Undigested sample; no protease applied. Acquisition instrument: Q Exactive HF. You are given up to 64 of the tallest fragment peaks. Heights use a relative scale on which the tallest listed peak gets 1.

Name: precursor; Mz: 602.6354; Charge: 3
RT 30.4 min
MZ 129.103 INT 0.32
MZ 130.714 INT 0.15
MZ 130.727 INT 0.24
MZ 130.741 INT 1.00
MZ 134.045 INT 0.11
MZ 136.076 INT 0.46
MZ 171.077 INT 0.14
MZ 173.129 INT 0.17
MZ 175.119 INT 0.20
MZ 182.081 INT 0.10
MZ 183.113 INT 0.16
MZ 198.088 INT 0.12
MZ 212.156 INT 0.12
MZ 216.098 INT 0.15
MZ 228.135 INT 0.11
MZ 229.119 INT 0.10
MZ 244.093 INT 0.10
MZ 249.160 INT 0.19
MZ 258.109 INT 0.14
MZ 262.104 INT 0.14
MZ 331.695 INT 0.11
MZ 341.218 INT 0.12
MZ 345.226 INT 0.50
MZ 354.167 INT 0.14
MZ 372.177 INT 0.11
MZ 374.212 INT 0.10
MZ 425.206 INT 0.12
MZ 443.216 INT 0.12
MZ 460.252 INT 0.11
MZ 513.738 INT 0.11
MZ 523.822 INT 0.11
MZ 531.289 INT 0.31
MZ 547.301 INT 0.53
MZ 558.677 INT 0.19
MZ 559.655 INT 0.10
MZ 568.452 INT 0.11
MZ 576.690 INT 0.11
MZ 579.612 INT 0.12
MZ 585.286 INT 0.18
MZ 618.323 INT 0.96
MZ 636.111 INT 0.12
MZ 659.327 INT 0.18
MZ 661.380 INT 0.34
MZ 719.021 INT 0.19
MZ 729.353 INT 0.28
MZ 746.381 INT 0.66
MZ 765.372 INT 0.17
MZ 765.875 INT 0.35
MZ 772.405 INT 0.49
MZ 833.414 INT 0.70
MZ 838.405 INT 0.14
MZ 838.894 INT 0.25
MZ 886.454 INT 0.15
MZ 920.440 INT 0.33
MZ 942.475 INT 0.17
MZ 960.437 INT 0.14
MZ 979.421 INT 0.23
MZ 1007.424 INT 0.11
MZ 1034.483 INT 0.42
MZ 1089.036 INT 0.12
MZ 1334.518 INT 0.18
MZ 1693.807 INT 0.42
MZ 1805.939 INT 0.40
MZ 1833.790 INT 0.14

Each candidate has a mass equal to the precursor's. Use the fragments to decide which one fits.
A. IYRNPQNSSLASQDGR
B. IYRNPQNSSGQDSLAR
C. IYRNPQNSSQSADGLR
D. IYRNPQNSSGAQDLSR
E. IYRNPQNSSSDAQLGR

Option C.

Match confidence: very strong
Assignments:
618.323 → y6
833.414 → y8
746.381 → y7
547.301 → b4
345.226 → y3
772.405 → b6
136.076 → Y immonium
1034.483 → y10
920.440 → y9
531.289 → y5
729.353 → y7-NH3
175.119 → y1
249.160 → a2
765.372 → y14++
216.098 → internal SQ
886.454 → b7
838.405 → y15-NH3++
198.088 → internal SQ-H2O
460.252 → y4
244.093 → internal ADG